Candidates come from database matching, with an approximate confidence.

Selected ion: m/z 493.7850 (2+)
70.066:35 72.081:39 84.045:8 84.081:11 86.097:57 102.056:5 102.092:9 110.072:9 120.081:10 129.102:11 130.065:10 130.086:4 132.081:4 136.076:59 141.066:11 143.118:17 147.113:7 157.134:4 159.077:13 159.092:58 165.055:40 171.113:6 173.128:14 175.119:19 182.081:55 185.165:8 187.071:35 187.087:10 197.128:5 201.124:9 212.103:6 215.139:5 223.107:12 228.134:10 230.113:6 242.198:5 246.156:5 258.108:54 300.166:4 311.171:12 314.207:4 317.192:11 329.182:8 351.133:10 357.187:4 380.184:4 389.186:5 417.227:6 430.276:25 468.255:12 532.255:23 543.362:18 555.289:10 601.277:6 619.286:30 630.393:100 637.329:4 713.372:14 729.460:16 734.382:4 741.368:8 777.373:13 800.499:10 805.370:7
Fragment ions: 72.081 = imm(V), 86.097 = imm(L/I), 159.077 = a2, 175.119 = y1, 187.071 = b2, 230.113 = a3, 246.156 = y2, 258.108 = b3, 300.166 = y3-17, 314.207 = internal SII, 317.192 = y3, 430.276 = y4, 543.362 = y5, 630.393 = y6, 729.460 = y7, 800.499 = y8
Best candidate: ADAVSIIAAR
Estimated confidence: 99%
Modifications: none | Molecular formula: C42H75N13O14 | Bond coverage: 8 of 9 | Source protein: Nebulin isoform X1 (neb, A0AC58GGB3) | Residues: 1772-1781 | Protein's organism: Danio rerio | Measured neutral mass: 985.555 Da | Residues the ladder does not order: A1-D2
Another precursor seems to contribute: RIM[Oxidation]DSWY (2+), giving 182.081 = y1, 417.227 = b3, 532.255 = b4, 619.286 = b5, 805.370 = b6

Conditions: Species sampled: Danio rerio. Sample conditions: material: whole brain homogenate. Cleavage enzyme: trypsin. Instrument = Q Exactive.